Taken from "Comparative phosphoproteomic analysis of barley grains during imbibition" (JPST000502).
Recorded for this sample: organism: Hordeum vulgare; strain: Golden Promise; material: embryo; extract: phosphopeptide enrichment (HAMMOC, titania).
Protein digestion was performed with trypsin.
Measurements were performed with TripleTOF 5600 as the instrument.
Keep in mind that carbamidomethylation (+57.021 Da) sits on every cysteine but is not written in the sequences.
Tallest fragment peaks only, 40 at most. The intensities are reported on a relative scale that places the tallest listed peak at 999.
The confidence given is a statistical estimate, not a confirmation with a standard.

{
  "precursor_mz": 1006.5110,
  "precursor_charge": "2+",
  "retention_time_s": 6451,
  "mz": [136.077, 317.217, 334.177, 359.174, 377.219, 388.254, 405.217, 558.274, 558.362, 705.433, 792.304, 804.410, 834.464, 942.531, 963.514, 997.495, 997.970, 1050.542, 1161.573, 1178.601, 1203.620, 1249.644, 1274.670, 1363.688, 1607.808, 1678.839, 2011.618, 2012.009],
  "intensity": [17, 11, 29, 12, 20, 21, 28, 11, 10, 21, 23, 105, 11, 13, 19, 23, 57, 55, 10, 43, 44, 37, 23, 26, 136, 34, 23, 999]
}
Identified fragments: 317.217 is y3, 388.254 is y4, 558.362 is y6, 705.433 is y7, 834.464 is y8, 963.514 is y9, 1050.542 is y10, 1178.601 is y11, 1249.644 is y12, 1363.688 is y13, 1607.808 is y15, 804.410 is y15^2, 1678.839 is y16, 334.177 is b3, 405.217 is b4, 1161.573 is y11-NH3, 377.219 is a4, 997.495 is precursor-H2O^2, 2012.009 is precursor, 359.174 is internal PFN, 136.077 is immonium Y
ID: LGYAPFNAQSEEFGIAGLK
How sure: near certain, 99%
Theoretical neutral mass: 2011.0051 Da; Error: +1.2 ppm; Backbone bonds with an ion: 12 of 18; Precursor neutral mass: 2011.007 Da; Residues the ladder does not order: L1-Y3, P5-F6, G14-I15, G17-K19